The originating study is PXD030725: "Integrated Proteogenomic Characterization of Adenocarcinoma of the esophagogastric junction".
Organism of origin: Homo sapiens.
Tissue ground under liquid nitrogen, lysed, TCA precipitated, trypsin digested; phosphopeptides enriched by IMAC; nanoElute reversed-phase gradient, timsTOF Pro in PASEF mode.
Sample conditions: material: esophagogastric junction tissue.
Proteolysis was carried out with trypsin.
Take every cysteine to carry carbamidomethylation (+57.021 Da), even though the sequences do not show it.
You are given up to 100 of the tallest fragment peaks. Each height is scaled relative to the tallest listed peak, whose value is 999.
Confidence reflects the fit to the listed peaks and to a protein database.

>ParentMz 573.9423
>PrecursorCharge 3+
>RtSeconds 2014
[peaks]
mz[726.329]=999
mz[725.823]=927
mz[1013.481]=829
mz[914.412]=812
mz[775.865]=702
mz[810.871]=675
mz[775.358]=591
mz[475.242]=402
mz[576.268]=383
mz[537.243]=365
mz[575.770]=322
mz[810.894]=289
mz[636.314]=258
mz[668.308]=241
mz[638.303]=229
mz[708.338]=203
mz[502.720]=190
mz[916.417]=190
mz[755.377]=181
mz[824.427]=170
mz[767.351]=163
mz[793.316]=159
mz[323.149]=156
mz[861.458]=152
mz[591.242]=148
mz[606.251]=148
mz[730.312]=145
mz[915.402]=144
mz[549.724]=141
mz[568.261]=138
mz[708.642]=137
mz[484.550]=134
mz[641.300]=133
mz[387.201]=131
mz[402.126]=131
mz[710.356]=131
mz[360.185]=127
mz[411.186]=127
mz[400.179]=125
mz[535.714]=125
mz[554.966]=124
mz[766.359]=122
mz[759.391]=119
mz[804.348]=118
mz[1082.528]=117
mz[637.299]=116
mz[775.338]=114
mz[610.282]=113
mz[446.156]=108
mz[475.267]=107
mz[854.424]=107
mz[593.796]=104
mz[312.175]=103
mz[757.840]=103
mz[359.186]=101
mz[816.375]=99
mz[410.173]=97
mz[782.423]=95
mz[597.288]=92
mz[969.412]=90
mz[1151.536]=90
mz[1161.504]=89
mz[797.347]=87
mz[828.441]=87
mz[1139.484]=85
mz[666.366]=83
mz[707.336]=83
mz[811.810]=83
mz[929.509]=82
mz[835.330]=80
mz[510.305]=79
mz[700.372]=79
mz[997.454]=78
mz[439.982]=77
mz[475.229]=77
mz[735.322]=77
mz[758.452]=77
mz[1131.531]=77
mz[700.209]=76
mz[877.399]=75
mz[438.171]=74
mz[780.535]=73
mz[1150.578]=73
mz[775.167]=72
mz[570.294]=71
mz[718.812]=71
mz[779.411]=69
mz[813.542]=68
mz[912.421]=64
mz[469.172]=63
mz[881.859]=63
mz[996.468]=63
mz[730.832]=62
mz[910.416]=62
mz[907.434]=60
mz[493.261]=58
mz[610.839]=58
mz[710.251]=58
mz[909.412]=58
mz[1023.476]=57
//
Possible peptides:
* VAVDGQHVFEYYHR - confident
PTMs: none | Bond coverage: 11 of 13 | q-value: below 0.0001 | Precursor neutral mass: 1718.805 Da | Order taken from the database: G5-Q6, H13-R14
Fragment ions: y11++ M+1 at 726.329; y11++ at 725.823; y7+ at 1013.481; y6+ at 914.412; y12++ M+1 at 775.865; y13++ at 810.871; y12++ at 775.358; y3+ at 475.242; y8++ M+1 at 576.268; y8++ at 575.770; y10++ at 668.308; y4+ at 638.303; y5+ at 767.351; parent-NH3+++ at 568.261; internal-VDGQ at 400.179; y12-H2O++ at 766.359; b10+ at 1082.528; y2+ at 312.175; b7+ at 707.336; internal-DGQH at 438.171; b6+ at 570.294; y7-NH3+ at 996.468